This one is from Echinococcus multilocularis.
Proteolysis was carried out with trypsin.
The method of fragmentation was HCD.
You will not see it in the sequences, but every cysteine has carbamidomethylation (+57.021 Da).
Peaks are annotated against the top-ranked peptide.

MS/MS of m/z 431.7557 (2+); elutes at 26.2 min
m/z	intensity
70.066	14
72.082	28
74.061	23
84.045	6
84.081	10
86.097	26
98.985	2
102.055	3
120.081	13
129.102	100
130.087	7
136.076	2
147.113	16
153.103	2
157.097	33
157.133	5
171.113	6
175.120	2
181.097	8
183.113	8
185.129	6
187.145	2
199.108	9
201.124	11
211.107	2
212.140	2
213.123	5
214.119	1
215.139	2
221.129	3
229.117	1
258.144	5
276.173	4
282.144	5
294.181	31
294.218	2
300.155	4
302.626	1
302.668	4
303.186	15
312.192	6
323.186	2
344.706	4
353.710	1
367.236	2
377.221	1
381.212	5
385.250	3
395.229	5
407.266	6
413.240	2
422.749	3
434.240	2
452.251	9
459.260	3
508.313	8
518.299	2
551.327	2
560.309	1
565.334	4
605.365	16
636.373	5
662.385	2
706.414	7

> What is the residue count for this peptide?
8 residues long.

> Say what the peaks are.
y1 +K 147.113, y2 +F 294.181, y3 +I 407.266, y4 +T 508.313, y5 +P 605.365, y5^2+ 303.186, y6 +T 706.414, y6^2+ 353.710, b2 +GV 157.097, b3 +T 258.144, y1-17 130.087, y2-18 276.173, y6-18^2+ 344.706, a2 129.102, prec-18^2+ 422.749, int. TP-28 171.113, int. TP-18 181.097, int. VT-18 183.113, int. TI-28 187.145, int. TP 199.108, int. VT 201.124, int. TI 215.139, int. PTI 312.192, int. PTIF 459.260, imm. P 70.066, imm. V 72.082, imm. T 74.061, imm. K-17 84.081, imm. L/I 86.097, imm. F 120.081

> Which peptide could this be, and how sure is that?
GVTPTIFK [very high]
Further peaks fit a co-eluting peptide: EVALASFK/2 at m/z 432.75, with b2 229.117, b3 300.155, y3 381.212, b4 413.240, y4 452.251, y5 565.334, y6 636.373